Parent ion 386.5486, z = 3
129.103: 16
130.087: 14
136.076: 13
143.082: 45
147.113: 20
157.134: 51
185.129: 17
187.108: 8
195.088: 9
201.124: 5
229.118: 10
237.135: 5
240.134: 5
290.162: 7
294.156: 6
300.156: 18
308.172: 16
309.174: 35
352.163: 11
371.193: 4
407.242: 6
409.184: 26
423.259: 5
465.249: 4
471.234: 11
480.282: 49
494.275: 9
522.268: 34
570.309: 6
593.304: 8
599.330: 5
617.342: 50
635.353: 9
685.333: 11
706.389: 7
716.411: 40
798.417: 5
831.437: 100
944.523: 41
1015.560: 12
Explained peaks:
147.113,y1+
423.259,y3+
480.282,y4+
617.342,y5+
309.174,y5++
716.411,y6+
831.437,y7+
944.523,y8+
1015.560,y9+
143.082,b2+
129.103,y1-H2O+
130.087,y1-NH3+
157.134,int. AL-CO
185.129,int. AL
195.088,int. HG
201.124,int. LD-CO
229.118,int. LD
237.135,int. VH
294.156,int. VHG
300.156,int. ALD
308.172,int. HGL
352.163,int. DVH
371.193,int. AALD
407.242,int. VHGL
409.184,int. DVHG
465.249,int. LDVH
471.234,int. HGLY
136.076,imm Y
Assignment: AAALDVHGLYK
Match confidence: high, 99%
Modified residues: none
Mass error: -0.1 ppm
Backbone bonds with an ion: 8 of 10
From protein: Vacuolar protein sorting-associated protein 13 (LOC113507727, A0A7E5X254)
Protein positions: 685-695
Observed mass: 1156.624 Da
Order taken from the database: L9-Y10

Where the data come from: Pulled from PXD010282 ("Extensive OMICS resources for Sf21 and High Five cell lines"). Organisms in this study: Spodoptera frugiperda and Trichoplusia ni. Experimental condition: strain: High Five; material: cells; extract: tryptic peptides, high pH reversed-phase prefractionated; method: MaxQuant Andromeda peak list, HCD FTMS. Proteins were subjected to digestion with trypsin. Processing: isotope clusters collapsed and converted to charge 1; other peaks left as measured.